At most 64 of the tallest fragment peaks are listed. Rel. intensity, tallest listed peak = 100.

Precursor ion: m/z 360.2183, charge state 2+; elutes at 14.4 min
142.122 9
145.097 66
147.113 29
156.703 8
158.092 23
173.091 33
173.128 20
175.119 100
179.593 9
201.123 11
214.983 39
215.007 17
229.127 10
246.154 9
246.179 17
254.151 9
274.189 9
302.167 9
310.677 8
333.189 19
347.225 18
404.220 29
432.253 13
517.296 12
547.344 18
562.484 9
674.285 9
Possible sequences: {"TATVTVK": "90%"}
Molecular formula: C31H58N8O11
Explained intensity: 34%
Bond coverage: 4 of 6
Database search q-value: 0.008
Taxon: Mycobacterium tuberculosis
Marked peaks:
* 145.097 = a2
* 147.113 = y1
* 173.091 = b2
* 246.179 = y2
* 302.167 = TVT internal
* 347.225 = y3
* 547.344 = y5

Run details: The specimen is from Mycobacterium tuberculosis. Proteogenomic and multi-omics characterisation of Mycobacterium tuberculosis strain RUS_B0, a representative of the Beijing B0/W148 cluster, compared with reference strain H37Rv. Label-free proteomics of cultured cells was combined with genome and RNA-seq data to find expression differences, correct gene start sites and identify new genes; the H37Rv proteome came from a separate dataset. Experimental condition: material: cells; medium: Middlebrook 7H9 with OADC; extract: whole-cell lysate, in-gel trypsin digest. Protease: trypsin. Data were collected on Q Exactive.